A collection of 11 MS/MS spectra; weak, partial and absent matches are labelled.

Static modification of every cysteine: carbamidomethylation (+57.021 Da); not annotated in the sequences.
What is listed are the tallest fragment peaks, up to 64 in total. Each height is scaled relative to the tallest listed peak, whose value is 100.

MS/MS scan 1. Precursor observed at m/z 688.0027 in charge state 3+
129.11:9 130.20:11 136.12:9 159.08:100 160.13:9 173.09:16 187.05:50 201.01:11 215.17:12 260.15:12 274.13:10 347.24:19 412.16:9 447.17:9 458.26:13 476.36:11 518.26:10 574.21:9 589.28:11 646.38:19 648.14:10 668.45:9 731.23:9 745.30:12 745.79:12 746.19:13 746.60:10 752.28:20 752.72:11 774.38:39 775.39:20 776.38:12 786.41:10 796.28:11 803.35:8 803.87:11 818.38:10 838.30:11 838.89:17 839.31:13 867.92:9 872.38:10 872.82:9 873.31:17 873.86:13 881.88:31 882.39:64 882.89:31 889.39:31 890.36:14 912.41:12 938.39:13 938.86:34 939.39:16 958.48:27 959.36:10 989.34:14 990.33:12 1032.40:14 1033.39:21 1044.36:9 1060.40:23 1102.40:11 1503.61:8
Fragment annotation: none made
Peptide matches: unknown

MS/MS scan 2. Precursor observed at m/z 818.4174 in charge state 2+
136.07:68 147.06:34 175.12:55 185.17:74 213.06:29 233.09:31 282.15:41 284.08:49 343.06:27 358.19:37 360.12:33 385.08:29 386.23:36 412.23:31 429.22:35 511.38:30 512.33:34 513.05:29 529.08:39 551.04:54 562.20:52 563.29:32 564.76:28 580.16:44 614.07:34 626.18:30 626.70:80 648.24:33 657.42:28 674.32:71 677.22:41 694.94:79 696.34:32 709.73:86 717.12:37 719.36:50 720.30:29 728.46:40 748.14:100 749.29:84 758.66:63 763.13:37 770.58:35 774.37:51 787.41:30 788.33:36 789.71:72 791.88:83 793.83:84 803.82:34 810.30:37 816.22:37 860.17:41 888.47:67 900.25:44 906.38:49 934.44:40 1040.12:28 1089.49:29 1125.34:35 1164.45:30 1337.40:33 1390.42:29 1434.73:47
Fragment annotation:
y1+	175.12
y8+	934.44
b2+	185.17
b3+	284.08
b11-NH3+	1089.49
Peptide matches:
1) AIVMSAESETSEIIR, probability 40%

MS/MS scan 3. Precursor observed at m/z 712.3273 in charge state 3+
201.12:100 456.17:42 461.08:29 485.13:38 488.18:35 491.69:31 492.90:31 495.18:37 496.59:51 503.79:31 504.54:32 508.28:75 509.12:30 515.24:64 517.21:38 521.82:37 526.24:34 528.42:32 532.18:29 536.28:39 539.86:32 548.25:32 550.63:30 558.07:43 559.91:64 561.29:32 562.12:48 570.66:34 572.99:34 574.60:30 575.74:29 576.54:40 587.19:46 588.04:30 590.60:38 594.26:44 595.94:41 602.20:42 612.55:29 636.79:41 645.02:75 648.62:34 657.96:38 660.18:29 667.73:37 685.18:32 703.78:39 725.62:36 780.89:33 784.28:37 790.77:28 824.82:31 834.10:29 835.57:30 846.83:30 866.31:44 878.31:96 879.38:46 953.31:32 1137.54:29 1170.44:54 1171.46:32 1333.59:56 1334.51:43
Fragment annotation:
y5+	587.19
y8+	878.31
y9++	504.54
y10+	1170.44
y11+	1333.59
y11++	667.73
a2+	201.12
y8+ isotope	879.38
y10+ isotope	1171.46
y11+ isotope	1334.51
Peptide matches:
1) DLSTGNTIYYEPHGSHSEK, probability 70%

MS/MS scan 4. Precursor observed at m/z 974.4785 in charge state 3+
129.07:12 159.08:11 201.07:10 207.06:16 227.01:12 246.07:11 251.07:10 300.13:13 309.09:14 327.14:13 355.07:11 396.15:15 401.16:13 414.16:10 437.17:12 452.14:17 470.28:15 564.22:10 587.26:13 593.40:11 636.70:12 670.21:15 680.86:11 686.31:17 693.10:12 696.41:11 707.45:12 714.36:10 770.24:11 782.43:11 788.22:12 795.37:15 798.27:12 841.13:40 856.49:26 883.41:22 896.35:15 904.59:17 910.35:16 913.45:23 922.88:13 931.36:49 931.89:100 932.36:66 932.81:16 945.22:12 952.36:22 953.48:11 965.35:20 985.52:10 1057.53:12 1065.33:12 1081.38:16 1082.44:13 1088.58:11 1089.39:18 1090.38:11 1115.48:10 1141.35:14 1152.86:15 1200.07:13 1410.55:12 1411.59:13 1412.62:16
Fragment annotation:
y3+	437.17
y8+	952.36
y12+	1410.55
y13++	770.24
y15++	883.41
y16++	931.89
b17++	985.52
a2+	207.06
y9+ or y18++	1081.38
Imm-W	159.08
y8+ isotope	953.48
y12+ isotope	1411.59
Peptide matches:
1) SFPTQSIWLPPEKESIEGTDLEFDR, probability 65%

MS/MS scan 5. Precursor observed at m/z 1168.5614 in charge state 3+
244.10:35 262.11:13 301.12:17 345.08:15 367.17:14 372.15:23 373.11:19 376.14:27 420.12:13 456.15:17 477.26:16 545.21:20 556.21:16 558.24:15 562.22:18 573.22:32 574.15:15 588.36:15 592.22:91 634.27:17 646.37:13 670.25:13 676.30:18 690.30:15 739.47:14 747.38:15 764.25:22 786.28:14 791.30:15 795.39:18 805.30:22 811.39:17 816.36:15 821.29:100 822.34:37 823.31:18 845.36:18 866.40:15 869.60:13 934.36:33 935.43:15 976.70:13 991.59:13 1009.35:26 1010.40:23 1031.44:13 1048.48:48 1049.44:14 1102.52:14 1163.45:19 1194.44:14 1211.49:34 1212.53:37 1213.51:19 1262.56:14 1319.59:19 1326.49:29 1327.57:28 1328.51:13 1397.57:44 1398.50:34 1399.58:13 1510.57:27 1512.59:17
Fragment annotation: none made
Peptide matches: unknown

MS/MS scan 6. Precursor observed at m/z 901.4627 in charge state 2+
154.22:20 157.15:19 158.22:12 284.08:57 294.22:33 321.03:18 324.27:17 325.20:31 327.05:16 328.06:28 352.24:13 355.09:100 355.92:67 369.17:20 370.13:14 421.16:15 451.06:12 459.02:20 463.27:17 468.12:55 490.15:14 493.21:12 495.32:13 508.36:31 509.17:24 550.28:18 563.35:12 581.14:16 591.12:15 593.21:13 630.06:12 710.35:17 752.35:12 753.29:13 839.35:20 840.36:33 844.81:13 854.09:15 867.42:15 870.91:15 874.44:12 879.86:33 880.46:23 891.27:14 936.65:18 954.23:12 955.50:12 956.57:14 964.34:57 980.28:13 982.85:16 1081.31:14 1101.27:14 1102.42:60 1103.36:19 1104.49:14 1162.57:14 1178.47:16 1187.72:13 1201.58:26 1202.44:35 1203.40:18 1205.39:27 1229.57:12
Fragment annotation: none made
Peptide matches: unidentified

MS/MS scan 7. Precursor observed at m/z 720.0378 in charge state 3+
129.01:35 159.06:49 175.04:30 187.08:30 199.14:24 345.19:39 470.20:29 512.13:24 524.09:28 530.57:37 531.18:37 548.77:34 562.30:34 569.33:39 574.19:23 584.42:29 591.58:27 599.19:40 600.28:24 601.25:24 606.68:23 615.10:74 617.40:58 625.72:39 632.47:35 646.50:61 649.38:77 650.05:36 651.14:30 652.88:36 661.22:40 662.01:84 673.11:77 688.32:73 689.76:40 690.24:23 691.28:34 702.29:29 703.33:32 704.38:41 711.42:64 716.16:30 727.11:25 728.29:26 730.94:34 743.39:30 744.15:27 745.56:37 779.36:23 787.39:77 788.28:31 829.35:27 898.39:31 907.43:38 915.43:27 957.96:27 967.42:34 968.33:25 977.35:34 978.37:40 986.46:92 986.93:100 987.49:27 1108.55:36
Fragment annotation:
y1+	175.04
y5+	562.30
y8+	967.42
y16++	907.43
y17++	957.96
y18++	986.93
y19+++	691.28
b2+	187.08
b4+	345.19
b8+	716.16
a2+	159.06
y8+ isotope	968.33
Peptide matches:
1) SVGTGTGRPQHIYELTTQGR, probability 75%

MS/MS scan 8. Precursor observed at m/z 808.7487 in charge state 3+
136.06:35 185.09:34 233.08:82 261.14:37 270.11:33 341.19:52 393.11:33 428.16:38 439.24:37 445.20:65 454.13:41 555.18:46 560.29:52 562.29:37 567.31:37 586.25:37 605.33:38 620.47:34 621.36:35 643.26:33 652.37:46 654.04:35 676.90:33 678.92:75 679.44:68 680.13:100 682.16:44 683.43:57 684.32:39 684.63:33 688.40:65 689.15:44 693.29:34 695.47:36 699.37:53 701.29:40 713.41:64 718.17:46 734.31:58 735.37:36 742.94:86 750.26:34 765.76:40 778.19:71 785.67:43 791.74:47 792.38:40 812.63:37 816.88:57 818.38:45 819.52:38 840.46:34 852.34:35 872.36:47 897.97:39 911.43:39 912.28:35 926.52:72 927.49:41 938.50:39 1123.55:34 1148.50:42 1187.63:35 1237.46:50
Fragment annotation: none made
Peptide matches: no confident match

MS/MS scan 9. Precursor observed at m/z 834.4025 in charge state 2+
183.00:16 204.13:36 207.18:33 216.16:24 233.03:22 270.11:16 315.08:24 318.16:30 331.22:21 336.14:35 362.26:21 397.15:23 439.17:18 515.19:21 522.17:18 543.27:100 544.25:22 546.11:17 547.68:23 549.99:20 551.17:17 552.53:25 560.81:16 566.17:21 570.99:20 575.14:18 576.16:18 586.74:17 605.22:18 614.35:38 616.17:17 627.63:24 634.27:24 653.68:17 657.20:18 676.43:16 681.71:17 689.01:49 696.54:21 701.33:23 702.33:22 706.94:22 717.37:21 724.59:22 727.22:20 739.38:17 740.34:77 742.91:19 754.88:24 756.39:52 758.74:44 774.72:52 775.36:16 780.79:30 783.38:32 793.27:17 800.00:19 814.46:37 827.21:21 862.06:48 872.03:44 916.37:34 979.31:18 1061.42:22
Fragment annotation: none made
Peptide matches: unassigned

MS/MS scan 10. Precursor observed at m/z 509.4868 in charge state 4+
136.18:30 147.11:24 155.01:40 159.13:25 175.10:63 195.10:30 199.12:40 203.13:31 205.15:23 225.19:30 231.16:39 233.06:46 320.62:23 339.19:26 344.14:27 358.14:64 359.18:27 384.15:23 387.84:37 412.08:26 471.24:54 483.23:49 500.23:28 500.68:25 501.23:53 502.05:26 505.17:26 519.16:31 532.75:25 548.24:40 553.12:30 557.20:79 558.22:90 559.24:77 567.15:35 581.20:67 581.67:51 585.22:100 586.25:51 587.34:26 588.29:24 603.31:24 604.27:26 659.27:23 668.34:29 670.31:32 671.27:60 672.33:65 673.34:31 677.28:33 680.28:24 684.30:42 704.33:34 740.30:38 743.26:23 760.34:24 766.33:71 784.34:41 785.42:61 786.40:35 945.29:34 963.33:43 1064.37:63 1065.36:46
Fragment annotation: none made
Peptide matches: no confident match

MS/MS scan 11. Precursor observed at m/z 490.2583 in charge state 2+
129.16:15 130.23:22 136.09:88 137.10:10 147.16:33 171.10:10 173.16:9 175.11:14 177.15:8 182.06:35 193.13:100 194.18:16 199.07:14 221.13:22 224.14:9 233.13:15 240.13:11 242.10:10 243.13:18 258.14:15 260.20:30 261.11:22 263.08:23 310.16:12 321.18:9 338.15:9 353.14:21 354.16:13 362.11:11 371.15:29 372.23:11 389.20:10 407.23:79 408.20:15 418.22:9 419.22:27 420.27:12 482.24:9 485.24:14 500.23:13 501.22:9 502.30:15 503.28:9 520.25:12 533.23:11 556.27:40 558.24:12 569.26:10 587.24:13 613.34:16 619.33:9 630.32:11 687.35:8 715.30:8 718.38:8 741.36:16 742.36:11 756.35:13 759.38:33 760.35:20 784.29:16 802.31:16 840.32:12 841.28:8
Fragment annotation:
y1+	147.16
y2+	260.20
y3+	389.20
y4+	502.30
y5+	630.32
y6+	759.38
b2+	221.13
y1-H2O+	129.16
a2+	193.13
Imm-Y	136.09
y6+ isotope	760.35
Peptide matches:
1) GYEQLEIK, probability 98%

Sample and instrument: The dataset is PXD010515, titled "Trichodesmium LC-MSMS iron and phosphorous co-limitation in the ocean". This sample is of Trichodesmium erythraeum IMS101 origin. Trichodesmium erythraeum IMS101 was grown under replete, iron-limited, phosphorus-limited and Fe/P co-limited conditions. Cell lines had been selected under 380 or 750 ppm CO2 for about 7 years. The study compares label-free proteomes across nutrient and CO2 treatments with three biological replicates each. The sample: strain: IMS101. For digestion, trypsin was used. Data acquired on Orbitrap Fusion. The fragment scans are low resolution (about ±0.5 m/z).